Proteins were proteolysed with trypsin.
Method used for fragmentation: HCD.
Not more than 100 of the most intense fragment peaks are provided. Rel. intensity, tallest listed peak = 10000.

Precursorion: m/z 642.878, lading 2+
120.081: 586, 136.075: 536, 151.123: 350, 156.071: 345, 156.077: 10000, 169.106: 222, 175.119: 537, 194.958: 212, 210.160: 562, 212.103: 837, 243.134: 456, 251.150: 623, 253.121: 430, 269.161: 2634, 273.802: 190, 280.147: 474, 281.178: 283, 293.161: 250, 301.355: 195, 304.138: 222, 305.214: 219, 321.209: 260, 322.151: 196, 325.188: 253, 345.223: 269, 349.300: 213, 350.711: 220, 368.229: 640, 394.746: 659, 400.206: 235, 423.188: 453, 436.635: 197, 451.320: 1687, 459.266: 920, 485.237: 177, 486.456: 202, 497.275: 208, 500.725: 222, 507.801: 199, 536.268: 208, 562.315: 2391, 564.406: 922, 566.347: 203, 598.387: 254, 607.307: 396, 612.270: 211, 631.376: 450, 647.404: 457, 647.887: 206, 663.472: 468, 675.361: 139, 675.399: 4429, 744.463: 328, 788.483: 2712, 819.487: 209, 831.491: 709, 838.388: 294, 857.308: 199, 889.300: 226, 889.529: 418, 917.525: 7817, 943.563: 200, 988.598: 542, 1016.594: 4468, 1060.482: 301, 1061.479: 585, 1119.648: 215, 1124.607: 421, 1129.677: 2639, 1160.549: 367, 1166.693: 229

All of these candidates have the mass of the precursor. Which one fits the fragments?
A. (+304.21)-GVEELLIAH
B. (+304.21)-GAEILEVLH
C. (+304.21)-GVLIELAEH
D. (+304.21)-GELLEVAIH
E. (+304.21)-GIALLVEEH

The answer is B.

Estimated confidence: confident
Peak assignments: y1 +H at 156.077, y2 +L at 269.161, y3 +V at 368.229, y4 +E at 497.275, b3 +(+304.21)-GAE at 562.315, b4 +I at 675.399, b5 +L at 788.483, b6 +E at 917.525, b7 +V at 1016.594, b8 +L at 1129.677, y2-18 at 251.150, a4 at 647.404, a6 at 889.529, a7 at 988.598, int(EI) at 243.134, cleaved tag at 305.214